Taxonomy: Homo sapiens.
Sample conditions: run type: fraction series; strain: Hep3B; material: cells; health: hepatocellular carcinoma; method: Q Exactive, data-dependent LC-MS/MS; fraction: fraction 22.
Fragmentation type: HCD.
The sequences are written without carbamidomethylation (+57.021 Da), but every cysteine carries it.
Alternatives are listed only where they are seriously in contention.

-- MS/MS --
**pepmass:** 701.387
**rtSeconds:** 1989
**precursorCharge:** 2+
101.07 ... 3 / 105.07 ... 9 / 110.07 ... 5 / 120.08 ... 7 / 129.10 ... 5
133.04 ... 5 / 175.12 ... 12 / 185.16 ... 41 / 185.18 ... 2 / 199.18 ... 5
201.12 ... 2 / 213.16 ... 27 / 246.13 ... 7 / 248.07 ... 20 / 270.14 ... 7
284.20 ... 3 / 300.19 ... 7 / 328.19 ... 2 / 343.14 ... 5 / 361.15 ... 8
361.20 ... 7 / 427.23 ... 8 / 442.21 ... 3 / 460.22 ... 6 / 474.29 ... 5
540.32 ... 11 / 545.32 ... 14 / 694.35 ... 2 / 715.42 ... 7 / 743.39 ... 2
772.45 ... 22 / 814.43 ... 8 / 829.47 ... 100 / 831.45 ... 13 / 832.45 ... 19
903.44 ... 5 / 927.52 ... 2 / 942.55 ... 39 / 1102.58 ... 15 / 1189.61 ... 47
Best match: VLSCLGGGLALWR
Estimated confidence: near certain
Alternative assignments: none
Modifications: only the fixed ones; Molecular formula: C63H104N18O16S; Calculated monoisotopic mass: 1400.7598 Da; Matched intensity: 76%; Source protein: Interferon regulatory factor 3 (IRF3, Q14653); Order taken from the database: V1-L2, G8-L9
Peaks accounted for: 133.04 = imm(C(cam)) | 175.12 = y1 | 185.16 = a2 | 201.12 = internal LS | 213.16 = b2 | 248.07 = internal SC | 300.19 = b3 | 343.14 = internal LSC-H2O | 361.15 = internal LSC | 361.20 = y2 | 442.21 = b4-H2O | 460.22 = b4 | 474.29 = y3 | 545.32 = y4 | 715.42 = y6 | 772.45 = y7 | 829.47 = y8 | 942.55 = y9 | 1102.58 = y10 | 1189.61 = y11
Probably mixed in: LVDFLAAVGGHFR/2 at m/z 701.39, with 328.19 = b3 | 743.39 = y7 | 814.43 = y8 | 927.52 = y9